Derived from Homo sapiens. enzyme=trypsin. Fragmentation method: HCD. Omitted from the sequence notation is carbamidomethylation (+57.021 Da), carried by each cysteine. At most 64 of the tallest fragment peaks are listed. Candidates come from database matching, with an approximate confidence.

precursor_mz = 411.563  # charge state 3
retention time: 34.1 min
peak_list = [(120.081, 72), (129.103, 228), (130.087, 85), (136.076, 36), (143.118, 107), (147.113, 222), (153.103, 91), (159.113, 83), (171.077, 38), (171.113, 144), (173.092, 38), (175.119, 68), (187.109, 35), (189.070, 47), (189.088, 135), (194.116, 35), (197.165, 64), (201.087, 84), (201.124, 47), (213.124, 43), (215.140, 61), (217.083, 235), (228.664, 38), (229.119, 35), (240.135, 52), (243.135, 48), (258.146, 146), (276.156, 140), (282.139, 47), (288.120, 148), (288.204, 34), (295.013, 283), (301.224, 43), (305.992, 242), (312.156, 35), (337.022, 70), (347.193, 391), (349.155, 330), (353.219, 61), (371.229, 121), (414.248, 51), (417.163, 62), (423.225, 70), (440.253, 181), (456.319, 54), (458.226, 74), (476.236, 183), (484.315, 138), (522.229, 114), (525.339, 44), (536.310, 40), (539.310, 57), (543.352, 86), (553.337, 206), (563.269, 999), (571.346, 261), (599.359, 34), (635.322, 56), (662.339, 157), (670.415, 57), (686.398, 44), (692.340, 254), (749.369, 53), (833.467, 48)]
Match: KIEISVSEAEK, secure, 99%
Modified residues: none
Calculated mass: 1231.6660 Da
Bonds covered: 8 of 10
Organism: Homo sapiens
Precursor neutral mass: 1231.667 Da
Residues the ladder does not order: K1-E3
Annotated peaks:
  147.113 y1
  276.156 y2
  347.193 y3
  476.236 y4
  563.269 y5
  282.139 y5 2+
  662.339 y6
  749.369 y7
  371.229 b3
  484.315 b4
  571.346 b5
  670.415 b6
  129.103 y1-H2O
  130.087 y1-NH3
  258.146 y2-H2O
  458.226 y4-H2O
  353.219 b3-H2O
  553.337 b5-H2O
  456.319 a4
  543.352 a5
  159.113 internal SV-CO
  173.092 internal EA-CO
  187.109 internal SV
  189.088 internal SE-CO
  201.087 internal EA
  201.124 internal IS
  215.140 internal IE-CO
  217.083 internal SE
  243.135 internal IE
  288.120 internal SEA
  417.163 internal SEAE